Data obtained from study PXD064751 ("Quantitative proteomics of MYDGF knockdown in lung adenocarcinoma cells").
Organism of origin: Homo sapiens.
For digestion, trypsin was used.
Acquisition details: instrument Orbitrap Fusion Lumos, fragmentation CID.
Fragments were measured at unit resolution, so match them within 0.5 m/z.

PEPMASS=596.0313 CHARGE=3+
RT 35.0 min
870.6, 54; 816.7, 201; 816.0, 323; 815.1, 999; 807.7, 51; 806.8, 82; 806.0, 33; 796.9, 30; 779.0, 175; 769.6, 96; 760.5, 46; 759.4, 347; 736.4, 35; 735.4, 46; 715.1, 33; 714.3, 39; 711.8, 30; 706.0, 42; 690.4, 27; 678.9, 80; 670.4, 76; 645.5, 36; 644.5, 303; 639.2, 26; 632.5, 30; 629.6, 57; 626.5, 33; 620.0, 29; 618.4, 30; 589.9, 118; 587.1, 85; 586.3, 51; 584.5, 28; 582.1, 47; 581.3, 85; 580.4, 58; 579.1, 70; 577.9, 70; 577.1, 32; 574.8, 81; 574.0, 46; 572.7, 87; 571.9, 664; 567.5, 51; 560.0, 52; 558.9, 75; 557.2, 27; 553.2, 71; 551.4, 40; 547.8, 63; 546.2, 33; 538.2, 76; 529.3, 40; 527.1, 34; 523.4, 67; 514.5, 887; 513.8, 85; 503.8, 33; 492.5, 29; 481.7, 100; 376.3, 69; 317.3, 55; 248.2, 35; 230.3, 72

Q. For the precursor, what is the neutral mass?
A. Take the m/z, subtract 1.00728, multiply what remains by 3, and you get 1785.072 Da.

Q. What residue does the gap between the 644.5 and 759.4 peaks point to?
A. The residue mass of aspartate (D) is 115.0, which matches the gap of 114.9.

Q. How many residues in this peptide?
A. A total of 9 residues.

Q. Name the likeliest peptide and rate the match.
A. (tmt)-SIVDDK(tmt)FFK(tmt)
Confidence: secure

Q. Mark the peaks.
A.
317.3  b_1
376.3  y_1
514.5  y_4 2+
523.4  y_2
529.3  b_3
571.9  y_5 2+
644.5  b_4
645.5  b_4 M+1
670.4  y_3
759.4  b_5
760.5  b_5 M+1

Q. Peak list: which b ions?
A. b1, b3, b4 and b5.

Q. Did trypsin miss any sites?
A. 1: after K6.